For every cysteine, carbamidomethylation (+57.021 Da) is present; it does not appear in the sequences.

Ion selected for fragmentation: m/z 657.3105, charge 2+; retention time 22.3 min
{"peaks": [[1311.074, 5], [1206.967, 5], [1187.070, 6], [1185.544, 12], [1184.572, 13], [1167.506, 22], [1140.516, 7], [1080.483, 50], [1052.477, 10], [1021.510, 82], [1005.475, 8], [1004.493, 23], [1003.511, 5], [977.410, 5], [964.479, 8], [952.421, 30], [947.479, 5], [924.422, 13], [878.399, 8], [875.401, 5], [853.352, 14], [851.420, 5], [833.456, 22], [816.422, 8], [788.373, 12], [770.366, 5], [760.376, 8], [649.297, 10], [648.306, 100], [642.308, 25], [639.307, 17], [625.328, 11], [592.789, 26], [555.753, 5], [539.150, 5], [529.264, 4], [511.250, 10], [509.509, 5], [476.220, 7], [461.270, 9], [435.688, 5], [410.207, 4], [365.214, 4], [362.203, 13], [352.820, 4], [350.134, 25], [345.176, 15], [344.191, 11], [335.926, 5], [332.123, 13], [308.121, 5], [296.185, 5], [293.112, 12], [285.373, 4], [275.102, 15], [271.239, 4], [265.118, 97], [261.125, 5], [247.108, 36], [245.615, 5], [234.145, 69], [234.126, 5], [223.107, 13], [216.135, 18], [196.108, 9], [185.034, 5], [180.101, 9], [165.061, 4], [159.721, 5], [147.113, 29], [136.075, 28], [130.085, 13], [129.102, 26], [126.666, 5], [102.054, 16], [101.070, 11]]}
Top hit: (ac)-SYGMSREVQSK
How sure: firm, 99%
Competing matches: none
Elemental formula: C54H88N16O20S | Monoisotopic mass: 1312.6082 Da | Bond coverage: 8 of 10 | Observed mass: 1312.606 Da | Order not fixed by the main ion series: S5-E7
Assigned peaks:
* 101.070 = immonium Q
* 102.054 = a_1
* 129.102 = y_1-H2O
* 130.085 = y_1-NH3
* 136.075 = immonium Y
* 147.113 = y_1
* 216.135 = y_2-H2O
* 234.145 = y_2
* 265.118 = a_2
* 275.102 = b_2-H2O
* 293.112 = b_2
* 332.123 = b_3-H2O
* 344.191 = y_3-H2O
* 345.176 = y_3-NH3
* 350.134 = b_3
* 362.203 = y_3
* 461.270 = y_4
* 511.250 = y_9 2+
* 592.789 = y_10 2+
* 648.306 = parent-H2O 2+
* 816.422 = y_7-NH3
* 833.456 = y_7
* 853.352 = b_7
* 924.422 = a_8
* 952.421 = b_8
* 964.479 = y_8
* 1003.511 = y_9-H2O
* 1004.493 = y_9-NH3
* 1021.510 = y_9
* 1052.477 = a_9
* 1080.483 = b_9
* 1167.506 = b_10
* 1184.572 = y_10

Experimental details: The sample derives from Homo sapiens. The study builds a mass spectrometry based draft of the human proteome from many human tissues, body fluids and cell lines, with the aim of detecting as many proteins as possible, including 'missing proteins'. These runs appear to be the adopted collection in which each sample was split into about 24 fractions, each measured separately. Frag. method: HCD.